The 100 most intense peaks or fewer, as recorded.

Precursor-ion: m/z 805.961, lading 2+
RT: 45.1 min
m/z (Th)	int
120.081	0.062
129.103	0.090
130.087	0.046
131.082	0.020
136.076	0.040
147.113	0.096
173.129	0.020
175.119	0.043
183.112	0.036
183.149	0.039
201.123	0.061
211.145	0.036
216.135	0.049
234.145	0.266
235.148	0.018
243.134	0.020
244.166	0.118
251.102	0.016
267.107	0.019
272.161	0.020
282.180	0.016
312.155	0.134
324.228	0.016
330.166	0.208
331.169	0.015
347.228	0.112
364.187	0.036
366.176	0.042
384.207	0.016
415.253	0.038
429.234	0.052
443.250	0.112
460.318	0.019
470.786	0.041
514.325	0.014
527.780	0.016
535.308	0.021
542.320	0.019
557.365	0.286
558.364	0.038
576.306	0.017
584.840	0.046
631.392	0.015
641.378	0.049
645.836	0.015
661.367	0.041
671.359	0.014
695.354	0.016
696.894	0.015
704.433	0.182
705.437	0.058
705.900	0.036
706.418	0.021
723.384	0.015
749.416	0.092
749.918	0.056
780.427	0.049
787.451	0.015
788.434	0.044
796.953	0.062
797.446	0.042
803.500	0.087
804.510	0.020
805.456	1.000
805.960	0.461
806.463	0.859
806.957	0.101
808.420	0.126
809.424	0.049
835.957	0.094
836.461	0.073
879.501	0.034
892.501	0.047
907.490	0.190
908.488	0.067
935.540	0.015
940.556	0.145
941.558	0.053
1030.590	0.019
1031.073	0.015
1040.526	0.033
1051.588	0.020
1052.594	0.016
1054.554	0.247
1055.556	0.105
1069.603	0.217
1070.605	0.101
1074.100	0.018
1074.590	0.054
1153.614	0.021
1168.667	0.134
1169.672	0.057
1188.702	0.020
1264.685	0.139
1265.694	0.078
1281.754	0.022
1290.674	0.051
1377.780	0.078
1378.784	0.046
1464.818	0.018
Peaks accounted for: 147.11 = y1 +K | 234.15 = y2 +S | 347.23 = y3 +L | 460.32 = y4 +L | 557.37 = y5 +P | 704.43 = y6 +F | 803.50 = y7 +V | 940.56 = y8 +H | 470.79 = y8^2 | 1069.60 = y9 +E | 535.31 = y9^2 | 1168.67 = y10 +V | 584.84 = y10^2 | 1281.75 = y11 +L | 641.38 = y11^2 | 705.90 = y12^2 +E | 749.42 = y13^2 +S | 201.12 = b2 +LS | 330.17 = b3 +E | 443.25 = b4 +L | 542.32 = b5 +V | 671.36 = b6 +E | 808.42 = b7 +H | 907.49 = b8 +V | 1054.55 = b9 +F | 527.78 = b9^2 | 576.31 = b10^2 +P | 1264.69 = b11 +L | 1377.78 = b12 +L | 1464.82 = b13 +S | 129.10 = y1-H2O | 130.09 = y1-NH3 | 216.14 = y2-H2O | 1051.59 = y9-H2O | 696.89 = y12-H2O^2 | 183.11 = b2-H2O | 312.16 = b3-H2O | 173.13 = a2 | 415.25 = a4 | 514.33 = a5 | 780.43 = a7 | 796.95 = precursor-H2O^2 | 805.96 = precursor^2 | 183.15 = internal-PL-CO | 211.15 = internal-PL | 243.13 = internal-EL | 267.11 = internal-EH | 324.23 = internal-PLL | 366.18 = internal-VEH | 429.23 = internal-SELV | 120.08 = F immonium | 235.15 = y2 iso1 | 331.17 = b3 iso1 | 558.36 = y5 iso1 | 705.44 = y6 iso1 | 749.92 = y13^2 iso1 | 804.51 = y7 iso1 | 806.46 = precursor^2 iso1 | 806.96 = precursor^2 iso2 | 809.42 = b7 iso1 | 908.49 = b8 iso1 | 941.56 = y8 iso1 | 1052.59 = y9-H2O iso1 | 1055.56 = b9 iso1 | 1070.61 = y9 iso1 | 1169.67 = y10 iso1 | 1265.69 = b11 iso1 | 1378.78 = b12 iso1
Top hit: LSELVEHVFPLLSK
Chance of being right: 0.99
Modifications: none
Formula: C76H123N17O21
Monoisotopic mass: 1609.9079 Da
Bonds covered: 13 of 13
Species: Homo sapiens
Neutral mass: 1609.907 Da

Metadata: Species sampled: Homo sapiens. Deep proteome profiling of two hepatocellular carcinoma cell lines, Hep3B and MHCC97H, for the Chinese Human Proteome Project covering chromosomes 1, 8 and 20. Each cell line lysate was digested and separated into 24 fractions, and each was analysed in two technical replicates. Sample details: run type: fraction series; strain: MHCC97H; material: cells; health: hepatocellular carcinoma; method: Q Exactive, data-dependent LC-MS/MS; fraction: fraction 20. Fragmented using HCD.